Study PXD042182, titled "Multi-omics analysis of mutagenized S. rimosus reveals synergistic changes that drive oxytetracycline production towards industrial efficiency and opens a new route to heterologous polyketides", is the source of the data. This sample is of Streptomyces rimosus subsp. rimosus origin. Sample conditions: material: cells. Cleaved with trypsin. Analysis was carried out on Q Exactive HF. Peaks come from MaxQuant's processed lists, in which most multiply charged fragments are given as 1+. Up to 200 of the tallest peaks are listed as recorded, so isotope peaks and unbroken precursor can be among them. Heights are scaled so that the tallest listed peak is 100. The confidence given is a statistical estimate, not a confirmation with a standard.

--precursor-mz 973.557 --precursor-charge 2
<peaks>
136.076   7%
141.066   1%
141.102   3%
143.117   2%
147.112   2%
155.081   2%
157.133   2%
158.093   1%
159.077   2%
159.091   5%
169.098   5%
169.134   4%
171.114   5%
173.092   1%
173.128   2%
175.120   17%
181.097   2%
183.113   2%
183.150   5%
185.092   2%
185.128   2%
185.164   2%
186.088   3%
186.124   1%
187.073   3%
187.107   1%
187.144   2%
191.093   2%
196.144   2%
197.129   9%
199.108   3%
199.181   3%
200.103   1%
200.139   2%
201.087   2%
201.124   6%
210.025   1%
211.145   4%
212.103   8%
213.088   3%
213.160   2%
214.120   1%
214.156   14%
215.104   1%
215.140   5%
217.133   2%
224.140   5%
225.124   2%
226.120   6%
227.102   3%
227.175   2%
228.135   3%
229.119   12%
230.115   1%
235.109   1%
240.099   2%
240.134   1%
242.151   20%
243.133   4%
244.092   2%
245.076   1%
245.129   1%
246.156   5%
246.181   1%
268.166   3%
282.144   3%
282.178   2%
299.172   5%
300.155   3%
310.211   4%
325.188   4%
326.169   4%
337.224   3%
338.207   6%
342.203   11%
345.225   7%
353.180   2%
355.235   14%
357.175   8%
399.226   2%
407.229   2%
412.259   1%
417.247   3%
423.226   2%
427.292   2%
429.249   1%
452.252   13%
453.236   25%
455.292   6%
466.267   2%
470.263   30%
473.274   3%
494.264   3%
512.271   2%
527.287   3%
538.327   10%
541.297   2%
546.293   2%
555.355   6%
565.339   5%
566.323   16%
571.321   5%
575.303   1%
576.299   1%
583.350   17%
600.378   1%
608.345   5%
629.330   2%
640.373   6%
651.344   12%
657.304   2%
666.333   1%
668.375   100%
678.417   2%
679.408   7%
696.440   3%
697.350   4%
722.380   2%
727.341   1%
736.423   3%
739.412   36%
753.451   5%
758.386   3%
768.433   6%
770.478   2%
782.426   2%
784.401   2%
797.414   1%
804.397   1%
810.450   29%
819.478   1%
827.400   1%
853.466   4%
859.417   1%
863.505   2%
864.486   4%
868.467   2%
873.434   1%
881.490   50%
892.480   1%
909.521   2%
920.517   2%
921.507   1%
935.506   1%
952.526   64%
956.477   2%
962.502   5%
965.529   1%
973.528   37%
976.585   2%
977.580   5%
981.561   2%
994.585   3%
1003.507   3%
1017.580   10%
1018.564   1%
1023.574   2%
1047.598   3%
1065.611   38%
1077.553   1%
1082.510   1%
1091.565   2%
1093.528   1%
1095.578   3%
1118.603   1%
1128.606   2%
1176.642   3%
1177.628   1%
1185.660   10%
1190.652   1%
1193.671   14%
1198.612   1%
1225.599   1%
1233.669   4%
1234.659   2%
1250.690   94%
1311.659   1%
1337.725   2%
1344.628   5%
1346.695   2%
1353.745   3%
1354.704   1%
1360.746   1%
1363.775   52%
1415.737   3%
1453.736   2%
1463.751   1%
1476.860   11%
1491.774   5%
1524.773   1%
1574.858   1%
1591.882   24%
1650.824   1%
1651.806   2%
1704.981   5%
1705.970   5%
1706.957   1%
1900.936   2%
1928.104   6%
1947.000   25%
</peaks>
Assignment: QLIDILGQLAAAAPPEVAR
ID confidence: almost certain
Formula: C87H148N24O26
Explained intensity: 68%
Cleavages seen: 16 of 18
Source protein: Ski2-like helicase (SRIMR7_33485, A0ABY3ZA98)
Position in protein: 901-919
Organism: Streptomyces rimosus
Observed mass: 1945.099 Da
Fragment assignments:
internal AP-CO: 141.102
internal LG-CO: 143.117
internal LA-CO: 157.133
y1-NH3: 158.093
internal AP: 169.098
internal LG: 171.114
y1: 175.120
internal LA: 185.128
internal GQ: 186.088
internal PE-CO: 199.108
internal LI-CO: 199.181
internal ID-CO: 201.124
internal AAA: 214.120
a2: 214.156
b2-H2O: 224.140
b2-NH3: 225.124
internal PE: 227.102
internal LI: 227.175
internal ID: 229.119
internal AAP: 240.134
b2: 242.151
y2: 246.156
internal EVA-H2O: 282.144
internal LGQ: 299.172
internal EVA: 300.155
b3-H2O: 337.224
b3-NH3: 338.207
internal LID: 342.203
y3: 345.225
b3: 355.235
internal DILG: 399.226
internal ILGQ: 412.259
internal PPEV: 423.226
b4-H2O: 452.252
b4-NH3: 453.236
b4: 470.263
internal PPEVA: 494.264
a5: 555.355
b5-H2O: 565.339
b5-NH3: 566.323
y5: 571.321
b5: 583.350
y6-NH3: 651.344
y6: 668.375
b6-H2O: 678.417
b6-NH3: 679.408
y7-NH3: 722.380
b7-NH3: 736.423
y7: 739.412
b7: 753.451
y8: 810.450
b8-H2O: 863.505
b8-NH3: 864.486
y9: 881.490
y10-NH3: 935.506
y10: 952.526
b9-H2O: 976.585
b9-NH3: 977.580
y11-H2O: 1047.598
y11: 1065.611
y12-NH3: 1176.642
y12: 1193.671
y13-NH3: 1233.669
y13: 1250.690
y14: 1363.775
y15: 1476.860
y16-NH3: 1574.858
y16: 1591.882
y17: 1704.981